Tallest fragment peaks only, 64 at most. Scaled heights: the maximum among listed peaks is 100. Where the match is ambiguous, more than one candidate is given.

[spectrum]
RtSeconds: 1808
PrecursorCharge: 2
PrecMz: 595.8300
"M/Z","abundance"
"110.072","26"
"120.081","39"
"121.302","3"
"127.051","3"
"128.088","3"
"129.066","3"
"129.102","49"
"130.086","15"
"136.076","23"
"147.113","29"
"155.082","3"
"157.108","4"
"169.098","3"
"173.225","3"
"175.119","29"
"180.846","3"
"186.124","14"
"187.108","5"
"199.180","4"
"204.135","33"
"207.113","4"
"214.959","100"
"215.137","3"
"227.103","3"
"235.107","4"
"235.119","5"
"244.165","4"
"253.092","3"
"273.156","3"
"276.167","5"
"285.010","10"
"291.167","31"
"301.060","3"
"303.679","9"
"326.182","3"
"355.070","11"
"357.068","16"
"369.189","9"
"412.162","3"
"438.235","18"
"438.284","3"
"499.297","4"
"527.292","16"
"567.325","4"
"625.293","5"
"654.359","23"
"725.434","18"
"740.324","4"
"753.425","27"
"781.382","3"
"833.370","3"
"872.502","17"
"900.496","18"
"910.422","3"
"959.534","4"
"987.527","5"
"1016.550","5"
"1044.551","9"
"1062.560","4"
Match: IQIGNQVFSGK, highly likely, 95%
Elemental formula: C53H87N15O16; Precursor error: -0.1 ppm; Bonds covered: 5 of 10; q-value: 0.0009; Neutral mass: 1189.645 Da; Order not shown by the fragments: I1-Q6
Labelled peaks: 120.081: imm(F) | 129.102: y_1-H2O | 130.086: y_1-NH3 | 147.113: y_1 | 186.124: y_2-H2O | 187.108: y_2-NH3 | 204.135: y_2 | 273.156: y_3-H2O | 291.167: y_3 | 438.235: y_4 | 654.359: b_6 | 725.434: a_7 | 753.425: b_7 | 872.502: a_8 | 900.496: b_8 | 959.534: a_9 | 987.527: b_9 | 1016.550: a_10 | 1044.551: b_10

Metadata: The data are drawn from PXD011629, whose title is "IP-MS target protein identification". The sample: material: SDS-PAGE gel band of immunoprecipitate; treatment: immunoprecipitation with monoclonal antibody; extract: antibody pull-down, in-gel digest. Peptides were generated by digestion with trypsin. Note that fragmentation was by HCD.